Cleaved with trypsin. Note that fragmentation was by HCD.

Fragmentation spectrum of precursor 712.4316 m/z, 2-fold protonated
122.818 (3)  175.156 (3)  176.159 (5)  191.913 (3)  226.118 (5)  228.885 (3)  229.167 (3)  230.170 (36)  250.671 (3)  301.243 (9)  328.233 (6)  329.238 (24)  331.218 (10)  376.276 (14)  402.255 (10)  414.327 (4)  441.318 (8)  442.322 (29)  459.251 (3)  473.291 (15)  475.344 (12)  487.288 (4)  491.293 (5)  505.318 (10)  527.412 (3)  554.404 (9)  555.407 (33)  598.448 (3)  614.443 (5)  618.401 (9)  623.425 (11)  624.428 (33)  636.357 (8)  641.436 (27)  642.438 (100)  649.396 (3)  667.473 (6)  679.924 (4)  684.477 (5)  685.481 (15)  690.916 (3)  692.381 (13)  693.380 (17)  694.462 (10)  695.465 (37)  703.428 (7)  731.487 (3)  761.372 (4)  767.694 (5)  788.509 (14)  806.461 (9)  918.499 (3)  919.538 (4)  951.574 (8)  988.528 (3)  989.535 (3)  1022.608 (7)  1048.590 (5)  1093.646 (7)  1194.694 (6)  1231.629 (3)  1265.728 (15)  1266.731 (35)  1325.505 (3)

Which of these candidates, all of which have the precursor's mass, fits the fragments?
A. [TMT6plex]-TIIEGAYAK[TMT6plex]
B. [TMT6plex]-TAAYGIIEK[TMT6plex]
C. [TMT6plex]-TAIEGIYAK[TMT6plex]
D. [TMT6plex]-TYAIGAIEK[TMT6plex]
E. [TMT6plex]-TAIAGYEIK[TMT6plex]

B, sequence [TMT6plex]-TAAYGIIEK[TMT6plex].

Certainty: 0.99
Peak assignments:
- 230.17: whole tag
- 331.22: b1
- 376.28: y1
- 402.26: b2
- 473.29: b3
- 505.32: y2
- 618.40: y3
- 636.36: b4
- 693.38: b5
- 703.43: prec-H2O++
- 731.49: y4
- 788.51: y5
- 806.46: b6
- 919.54: b7
- 951.57: y6
- 1022.61: y7
- 1048.59: b8
- 1093.65: y8